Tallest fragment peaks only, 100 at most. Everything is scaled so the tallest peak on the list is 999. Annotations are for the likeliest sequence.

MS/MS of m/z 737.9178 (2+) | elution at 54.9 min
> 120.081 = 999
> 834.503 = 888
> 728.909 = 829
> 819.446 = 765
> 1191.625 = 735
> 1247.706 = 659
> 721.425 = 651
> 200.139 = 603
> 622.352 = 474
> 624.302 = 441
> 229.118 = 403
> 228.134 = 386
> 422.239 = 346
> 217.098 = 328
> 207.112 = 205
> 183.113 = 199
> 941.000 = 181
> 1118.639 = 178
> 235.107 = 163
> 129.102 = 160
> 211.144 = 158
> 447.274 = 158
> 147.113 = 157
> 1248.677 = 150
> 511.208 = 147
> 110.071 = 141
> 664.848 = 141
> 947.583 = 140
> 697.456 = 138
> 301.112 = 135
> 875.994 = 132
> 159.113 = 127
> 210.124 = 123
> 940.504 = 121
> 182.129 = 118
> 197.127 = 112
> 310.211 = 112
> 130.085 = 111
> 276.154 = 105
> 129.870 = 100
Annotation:
147.113 y1 +K
422.239 y4 +FGA
622.352 y6 +SI
721.425 y7 +V
834.503 y8 +L
947.583 y9 +I
1118.639 y11 +GN
1247.706 y12 +E
228.134 b2 +QV
940.504 b9
129.102 y1-H2O
130.085 y1-NH3
210.124 b2-H2O
511.208 b5-NH3
624.302 b6-NH3
200.139 a2
728.909 precursor-H2O²⁺
229.118 internal-VE
301.112 internal-EGN
120.081 F immonium
Peptide: QVEGNILVSIFGAK - high, 99%
Modified residues: none; Elemental formula: C67H111N17O20; Calculated mass: 1473.8191 Da; Backbone bonds with an ion: 9 of 13; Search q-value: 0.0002; Protein match: Vitellogenin (NEZAVI_LOCUS342, A0A9P0E2W5); Position in protein: 947-960; Taxon: Nezara viridula; Neutral mass: 1473.821 Da; Order taken from the database: Q1-V2, G4-N5, F11-A13

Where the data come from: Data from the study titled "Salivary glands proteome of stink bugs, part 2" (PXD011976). Organism: Nezara viridula. Conditions of this sample: material: salivary glands; sex and stage: mature female; extract: soluble protein extract, trypsin digest. Digestion: trypsin. Measured on Q Exactive Plus.